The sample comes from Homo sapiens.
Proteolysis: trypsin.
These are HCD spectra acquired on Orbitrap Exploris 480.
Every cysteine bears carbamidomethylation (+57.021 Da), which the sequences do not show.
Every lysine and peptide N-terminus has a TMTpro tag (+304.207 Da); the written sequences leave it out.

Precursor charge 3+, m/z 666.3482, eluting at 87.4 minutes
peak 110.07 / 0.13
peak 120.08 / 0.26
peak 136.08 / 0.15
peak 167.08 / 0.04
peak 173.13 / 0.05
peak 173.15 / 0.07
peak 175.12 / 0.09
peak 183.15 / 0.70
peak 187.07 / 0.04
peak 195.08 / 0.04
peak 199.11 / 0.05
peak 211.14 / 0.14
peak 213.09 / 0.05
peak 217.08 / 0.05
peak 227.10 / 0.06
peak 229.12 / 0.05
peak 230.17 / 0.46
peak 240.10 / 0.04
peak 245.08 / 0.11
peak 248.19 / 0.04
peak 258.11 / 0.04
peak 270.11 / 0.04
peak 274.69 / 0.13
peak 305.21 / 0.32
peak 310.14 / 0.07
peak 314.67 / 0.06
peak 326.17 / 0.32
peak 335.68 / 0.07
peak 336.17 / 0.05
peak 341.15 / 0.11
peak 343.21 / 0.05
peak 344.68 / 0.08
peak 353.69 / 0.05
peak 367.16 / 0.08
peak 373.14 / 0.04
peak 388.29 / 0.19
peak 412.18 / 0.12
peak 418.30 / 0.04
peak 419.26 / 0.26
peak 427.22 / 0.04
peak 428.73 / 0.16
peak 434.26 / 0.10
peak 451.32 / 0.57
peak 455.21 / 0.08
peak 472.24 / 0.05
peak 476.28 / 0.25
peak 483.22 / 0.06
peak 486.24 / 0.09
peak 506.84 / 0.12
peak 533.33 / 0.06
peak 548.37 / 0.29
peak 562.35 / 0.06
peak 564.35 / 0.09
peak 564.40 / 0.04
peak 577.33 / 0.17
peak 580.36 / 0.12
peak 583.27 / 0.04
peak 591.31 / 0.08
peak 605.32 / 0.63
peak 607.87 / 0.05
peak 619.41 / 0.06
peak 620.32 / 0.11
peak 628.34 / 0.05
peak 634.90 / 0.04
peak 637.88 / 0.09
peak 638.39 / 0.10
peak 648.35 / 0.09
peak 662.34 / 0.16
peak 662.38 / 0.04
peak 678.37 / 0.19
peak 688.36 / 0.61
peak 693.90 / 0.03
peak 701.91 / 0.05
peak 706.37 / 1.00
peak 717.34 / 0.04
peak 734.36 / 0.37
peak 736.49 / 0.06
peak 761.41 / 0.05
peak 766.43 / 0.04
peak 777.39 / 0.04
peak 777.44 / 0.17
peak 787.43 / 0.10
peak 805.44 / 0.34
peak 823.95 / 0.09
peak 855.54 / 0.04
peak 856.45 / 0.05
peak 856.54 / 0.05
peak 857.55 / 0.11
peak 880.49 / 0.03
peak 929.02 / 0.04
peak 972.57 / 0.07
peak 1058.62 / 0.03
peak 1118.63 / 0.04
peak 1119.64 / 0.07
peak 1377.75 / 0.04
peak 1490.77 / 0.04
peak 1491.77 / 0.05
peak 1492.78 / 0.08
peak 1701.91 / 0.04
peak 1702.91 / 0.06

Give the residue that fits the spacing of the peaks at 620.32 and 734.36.
Gap: 114.04 | Match: asparagine (N) | Residue mass: 114.04

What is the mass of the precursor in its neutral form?
1996.023 Da, calculated as (m/z − 1.00728) × 3.

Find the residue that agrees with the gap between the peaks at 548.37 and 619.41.
Spacing 71.04 -> alanine (A), residue mass 71.04.

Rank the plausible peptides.
  EGENPPDGFMAPK: 0.98

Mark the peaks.
a(4) at 706.37; y(1) at 451.32; b(4) at 734.36; tag ion at 305.21; y(2) at 548.37; immonium F at 120.08; y(2) 2+ at 274.69; b(3) at 620.32; b(1) at 434.26; y(3) at 619.41; b(4)-NH3 at 717.34; y(5)-NH3 at 880.49